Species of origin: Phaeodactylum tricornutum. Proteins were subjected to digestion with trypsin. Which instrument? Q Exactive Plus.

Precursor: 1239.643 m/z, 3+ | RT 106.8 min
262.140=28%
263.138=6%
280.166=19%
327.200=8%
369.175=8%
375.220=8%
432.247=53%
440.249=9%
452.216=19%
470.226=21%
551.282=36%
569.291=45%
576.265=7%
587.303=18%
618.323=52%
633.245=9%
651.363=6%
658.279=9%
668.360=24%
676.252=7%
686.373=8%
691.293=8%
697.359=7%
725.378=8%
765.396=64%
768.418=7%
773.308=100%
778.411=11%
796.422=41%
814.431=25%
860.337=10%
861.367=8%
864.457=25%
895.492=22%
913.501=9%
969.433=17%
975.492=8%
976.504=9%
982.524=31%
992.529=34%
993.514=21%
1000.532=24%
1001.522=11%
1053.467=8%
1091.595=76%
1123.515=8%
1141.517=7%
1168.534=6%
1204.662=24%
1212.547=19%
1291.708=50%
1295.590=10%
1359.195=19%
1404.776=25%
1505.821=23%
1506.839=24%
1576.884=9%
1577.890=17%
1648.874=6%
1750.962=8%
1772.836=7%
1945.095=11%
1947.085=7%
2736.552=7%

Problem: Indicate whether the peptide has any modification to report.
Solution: Nope.

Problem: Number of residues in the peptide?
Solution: It has 37 residues.

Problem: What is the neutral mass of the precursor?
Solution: Computed: 3715.907 Da. Method: (m/z − 1.00728) × 3.

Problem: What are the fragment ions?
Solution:
262.140 y2
369.175 b4-H2O
375.220 y3
432.247 y4
440.249 internal PVTAA
470.226 b5-H2O
569.291 b6-H2O
587.303 b6
618.323 y5
668.360 b7-H2O
686.373 b7
725.378 b8-H2O
765.396 y6
796.422 b9-H2O
814.431 b9
864.457 y7
895.492 b10-H2O
913.501 b10
975.492 y8-NH3
976.504 y8-NH3 M+1
982.524 b11-H2O
992.529 y8
1000.532 b11
1091.595 y9
1204.662 y10
1291.708 y11
1359.195 y26 2+
1404.776 y12
1505.821 y13
1576.884 y14
1577.890 y14 M+1
1772.836 b19
1945.095 y18

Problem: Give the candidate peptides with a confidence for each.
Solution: EGTVTVVGAVSPPGGDFSDPVTAATLSIVQVFWGLDK
Confidence: confident
Runners-up: none

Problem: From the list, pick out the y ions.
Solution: y2, y3, y4, y5, y6, y7, y8, y9, y10, y11, y12, y13, y14, y18 and y26.

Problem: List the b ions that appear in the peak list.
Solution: b6, b7, b9, b10, b11 and b19.

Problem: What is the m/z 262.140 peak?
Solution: mz=262.140; ion=y2; description=the last 2 residues (DK), charge 1+

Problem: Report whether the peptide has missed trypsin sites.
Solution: None present.